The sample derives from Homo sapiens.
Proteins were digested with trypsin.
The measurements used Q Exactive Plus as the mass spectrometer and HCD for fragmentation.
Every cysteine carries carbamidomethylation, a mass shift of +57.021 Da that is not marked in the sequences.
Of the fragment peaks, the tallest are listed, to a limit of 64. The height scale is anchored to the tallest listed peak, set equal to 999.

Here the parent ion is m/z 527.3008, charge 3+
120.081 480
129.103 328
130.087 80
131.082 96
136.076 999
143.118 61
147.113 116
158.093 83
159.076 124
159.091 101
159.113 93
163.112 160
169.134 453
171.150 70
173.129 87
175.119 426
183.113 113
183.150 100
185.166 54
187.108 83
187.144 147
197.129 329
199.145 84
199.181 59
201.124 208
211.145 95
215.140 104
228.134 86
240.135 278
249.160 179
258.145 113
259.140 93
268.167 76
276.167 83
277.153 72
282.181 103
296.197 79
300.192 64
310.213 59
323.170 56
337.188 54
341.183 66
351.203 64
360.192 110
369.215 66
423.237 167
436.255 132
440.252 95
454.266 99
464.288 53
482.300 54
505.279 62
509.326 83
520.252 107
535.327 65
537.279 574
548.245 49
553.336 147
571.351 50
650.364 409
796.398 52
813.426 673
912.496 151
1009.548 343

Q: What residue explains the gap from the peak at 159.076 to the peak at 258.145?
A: For a gap of 99.069, the match is valine (V), with residue mass 99.068.

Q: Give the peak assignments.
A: 175.119 [y(1) +R], 276.167 [y(2) +T], 423.237 [y(3) +F], 537.279 [y(4) +N], 650.364 [y(5) +L], 813.426 [y(6) +Y], 912.496 [y(7) +V], 1009.548 [y(8) +P], 505.279 [y(8)^2+], 159.076 [b(2) +AS], 258.145 [b(3) +V], 571.351 [b(6) +VTL], 158.093 [y(1)-17], 259.140 [y(2)-17], 520.252 [y(4)-17], 796.398 [y(6)-17], 240.135 [b(3)-18], 440.252 [b(5)-18], 553.336 [b(6)-18], 131.082 [a(2)], 159.113 [int SV-28], 169.134 [int PV-28], 171.150 [int VV-28], 173.129 [int VT-28], 183.113 [int VT-18], 183.150 [int LP-28], 187.108 [int SV], 187.144 [int TL-28], 197.129 [int PV], 199.145 [int VV], 201.124 [int VT], 211.145 [int LP], 215.140 [int TL], 228.134 [int LN], 249.160 [int YL-28], 277.153 [int YL], 282.181 [int VVT-18], 300.192 [int VVT], 310.213 [int LPV], 360.192 [int PVY], 120.081 [immonium F], 136.076 [immonium Y]

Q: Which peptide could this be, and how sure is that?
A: ASVVTLPVYLNFTR - high

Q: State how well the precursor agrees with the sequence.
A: The calculated m/z comes out at 527.2996, for an error of +2.3 ppm.